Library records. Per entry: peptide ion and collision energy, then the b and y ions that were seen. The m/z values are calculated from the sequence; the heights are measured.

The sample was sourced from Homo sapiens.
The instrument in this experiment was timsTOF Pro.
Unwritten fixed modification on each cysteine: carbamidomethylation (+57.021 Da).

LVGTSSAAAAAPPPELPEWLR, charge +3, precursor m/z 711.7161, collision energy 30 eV
458.261=15 "b(5)",
474.282=24 "y(3)",
520.282=50 "y(8)^2+",
568.809=29 "y(9)^2+",
603.325=25 "y(4)",
616.330=37 "b(7)",
617.335=60 "y(10)^2+",
652.854=32 "y(11)^2+",
687.367=27 "b(8)",
688.372=23 "y(12)^2+",
700.378=18 "y(5)",
723.891=38 "y(13)^2+",
758.404=39 "b(9)",
759.409=9 "y(14)^2+",
813.462=22 "y(6)",
829.441=100 "b(10)",
881.960=23 "y(17)^2+",
900.479=38 "b(11)",
932.484=18 "y(18)^2+",
942.504=3 "y(7)",
960.994=29 "y(19)^2+",
997.531=28 "b(12)",
1010.529=92 "y(20)^2+",
1039.557=9 "y(8)",
1136.610=17 "y(9)",
1233.663=18 "y(10)",
1304.700=15 "y(11)"

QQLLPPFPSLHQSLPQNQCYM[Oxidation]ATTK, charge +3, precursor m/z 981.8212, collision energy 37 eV
257.124=89 "b(2)",
370.208=87 "b(3)",
483.293=79 "b(4)",
629.851=11 "b(11)^2+",
824.466=48 "b(7)",
890.375=100 "y(7)",
906.494=31 "b(16)^2+",
1018.433=65 "y(8)",
1060.499=22 "y(18)^2+",
1134.033=89 "y(19)^2+",
1231.086=79 "y(21)^2+"

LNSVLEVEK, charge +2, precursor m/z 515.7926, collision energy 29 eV
375.224=72 "y(3)",
504.266=36 "y(4)",
617.350=100 "y(5)",
656.361=30 "b(6)",
716.419=51 "y(6)",
803.451=52 "y(7)",
917.494=41 "y(8)"

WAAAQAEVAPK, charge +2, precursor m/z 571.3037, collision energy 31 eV
244.166=41 "y(2)",
258.124=6 "b(2)",
329.161=38 "b(3)",
400.198=100 "b(4)",
414.271=25 "y(4)",
528.257=28 "b(5)",
543.314=5 "y(5)",
599.294=43 "b(6)",
614.351=52 "y(6)",
728.336=28 "b(7)",
742.409=14 "y(7)",
813.446=37 "y(8)",
827.405=6 "b(8)",
884.484=68 "y(9)",
898.442=28 "b(9)",
955.521=49 "y(10)"

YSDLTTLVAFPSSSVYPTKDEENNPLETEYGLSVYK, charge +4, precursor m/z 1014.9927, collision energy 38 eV
305.184=49 "y(5)^2+",
310.176=65 "y(2)",
366.130=44 "b(3)",
409.245=52 "y(3)",
496.277=56 "y(4)",
580.261=72 "b(5)",
609.361=18 "y(5)",
651.335=27 "y(11)^2+",
666.382=100 "y(6)",
681.309=39 "b(6)",
699.861=32 "y(12)^2+",
756.883=56 "y(13)^2+",
794.393=50 "b(7)",
829.445=87 "y(7)",
878.425=77 "y(15)^2+",
893.461=32 "b(8)",
958.488=38 "y(8)",
964.499=25 "b(9)",
1059.536=41 "y(9)",
1111.567=29 "b(10)",
1163.558=27 "y(20)^2+",
1188.578=12 "y(10)",
1245.090=14 "y(21)^2+",
1294.624=47 "y(22)^2+",
1301.662=30 "y(11)",
1330.124=45 "b(24)^2+",
1398.715=37 "y(12)",
1473.698=22 "y(26)^2+"

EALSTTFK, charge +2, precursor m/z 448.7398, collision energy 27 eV
294.181=17 "y(2)",
395.229=25 "y(3)",
496.277=37 "y(4)",
583.309=100 "y(5)",
696.393=24 "y(6)",
767.430=18 "y(7)"

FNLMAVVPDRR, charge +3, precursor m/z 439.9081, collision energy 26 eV
262.119=44 "b(2)",
331.220=100 "y(2)",
406.741=52 "y(7)^2+",
446.247=27 "y(3)",
472.261=71 "y(8)^2+",
528.803=41 "y(9)^2+",
543.300=26 "y(4)",
585.824=57 "y(10)^2+",
642.368=28 "y(5)",
741.437=31 "y(6)",
812.474=20 "y(7)"

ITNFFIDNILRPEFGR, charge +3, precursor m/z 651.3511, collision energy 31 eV
329.182=40 "b(3)",
379.209=39 "y(3)",
476.250=85 "b(4)",
494.290=61 "y(8)^2+",
551.312=71 "y(9)^2+",
608.825=84 "y(10)^2+",
623.319=60 "b(5)",
665.367=73 "y(11)^2+",
738.902=61 "y(12)^2+",
812.436=69 "y(13)^2+",
860.956=64 "b(14)^2+",
869.457=70 "y(14)^2+",
874.489=32 "y(7)",
919.981=91 "y(15)^2+",
965.473=100 "b(8)"